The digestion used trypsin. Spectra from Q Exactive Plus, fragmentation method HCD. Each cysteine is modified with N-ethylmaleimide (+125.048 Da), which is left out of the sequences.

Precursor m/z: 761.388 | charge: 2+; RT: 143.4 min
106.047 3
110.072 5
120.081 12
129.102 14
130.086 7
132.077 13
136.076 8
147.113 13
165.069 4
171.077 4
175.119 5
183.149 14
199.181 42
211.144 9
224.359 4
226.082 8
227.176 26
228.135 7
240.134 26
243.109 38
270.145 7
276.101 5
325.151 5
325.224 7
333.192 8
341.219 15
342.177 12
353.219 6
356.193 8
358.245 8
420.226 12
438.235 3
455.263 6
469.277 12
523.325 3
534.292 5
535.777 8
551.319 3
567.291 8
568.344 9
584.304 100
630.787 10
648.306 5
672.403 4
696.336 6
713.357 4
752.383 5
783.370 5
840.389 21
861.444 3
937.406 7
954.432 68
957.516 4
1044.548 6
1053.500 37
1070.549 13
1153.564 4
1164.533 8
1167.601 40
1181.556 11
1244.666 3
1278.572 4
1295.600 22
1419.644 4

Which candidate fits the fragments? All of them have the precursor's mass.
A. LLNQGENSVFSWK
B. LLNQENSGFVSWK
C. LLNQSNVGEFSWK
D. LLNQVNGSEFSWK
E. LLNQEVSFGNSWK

LLNQVNGSEFSWK, labeled D.

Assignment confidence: 99%
Marked peaks:
m/z 120.081: immonium F
m/z 129.102: y1-H2O
m/z 130.086: y1-NH3
m/z 147.113: y1
m/z 199.181: a2
m/z 227.176: b2
m/z 228.135: int(LN)
m/z 243.109: int(NQ)
m/z 333.192: y2
m/z 341.219: b3
m/z 342.177: int(NQV)
m/z 356.193: int(LNQ)
m/z 420.226: y3
m/z 455.263: int(LNQV)
m/z 469.277: b4
m/z 551.319: b5-NH3
m/z 567.291: y4
m/z 568.344: b5
m/z 648.306: y11++
m/z 696.336: y5
m/z 752.383: p-H2O++
m/z 783.370: y6
m/z 840.389: y7
m/z 937.406: y8-NH3
m/z 954.432: y8
m/z 1053.500: y9
m/z 1164.533: y10-NH3
m/z 1181.556: y10
m/z 1278.572: y11-NH3
m/z 1295.600: y11
Probably mixed in: AAPLPPGEDLLAAER [z=2] - y1 175.119, b3 240.134, b4 353.219, y6 672.403, y10 1070.549, y11 1167.601